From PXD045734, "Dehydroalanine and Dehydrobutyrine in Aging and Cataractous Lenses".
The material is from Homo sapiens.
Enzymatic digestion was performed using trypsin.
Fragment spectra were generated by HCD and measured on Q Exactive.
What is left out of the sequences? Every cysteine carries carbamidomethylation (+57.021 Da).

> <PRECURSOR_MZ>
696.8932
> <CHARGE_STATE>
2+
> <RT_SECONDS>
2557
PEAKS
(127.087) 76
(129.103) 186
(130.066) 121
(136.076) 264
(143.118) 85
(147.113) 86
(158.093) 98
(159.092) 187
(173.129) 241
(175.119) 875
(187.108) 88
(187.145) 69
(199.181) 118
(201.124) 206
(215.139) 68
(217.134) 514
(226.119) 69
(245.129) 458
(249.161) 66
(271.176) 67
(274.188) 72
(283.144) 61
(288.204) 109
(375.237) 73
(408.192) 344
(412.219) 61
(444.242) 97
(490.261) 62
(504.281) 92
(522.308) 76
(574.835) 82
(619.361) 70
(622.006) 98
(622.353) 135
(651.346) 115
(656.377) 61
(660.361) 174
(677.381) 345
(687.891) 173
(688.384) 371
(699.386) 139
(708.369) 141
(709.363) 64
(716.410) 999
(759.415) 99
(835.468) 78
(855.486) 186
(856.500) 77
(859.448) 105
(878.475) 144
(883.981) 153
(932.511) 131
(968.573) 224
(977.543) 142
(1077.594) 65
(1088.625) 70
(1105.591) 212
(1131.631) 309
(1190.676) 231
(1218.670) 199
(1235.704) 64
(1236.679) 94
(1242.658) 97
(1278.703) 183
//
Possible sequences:
1. PFYLRPPSFLR - very high
Matched intensity: 63%
Taxon: Homo sapiens
Observed mass: 1391.772 Da
Cleavage: one end was not made by the enzyme
Order not shown by the fragments: P1-F2, L4-R5, S8-F9
Identified fragments: 175.119 is y1, 288.204 is y2, 522.308 is y4, 619.361 is y5, 716.410 is y6, 574.835 is y9^2+, 245.129 is b2, 408.192 is b3, 677.381 is b5, 1105.591 is b9, 1218.670 is b10, 158.093 is y1-NH3, 271.176 is y2-NH3, 699.386 is y6-NH3, 855.486 is y7-NH3, 968.573 is y8-NH3, 1131.631 is y9-NH3, 1278.703 is y10-NH3, 660.361 is b5-NH3, 217.134 is a2, 1077.594 is a9, 1190.676 is a10, 687.891 is prec-H2O^2+, 688.384 is prec-NH3^2+, 136.076 is imm(Y)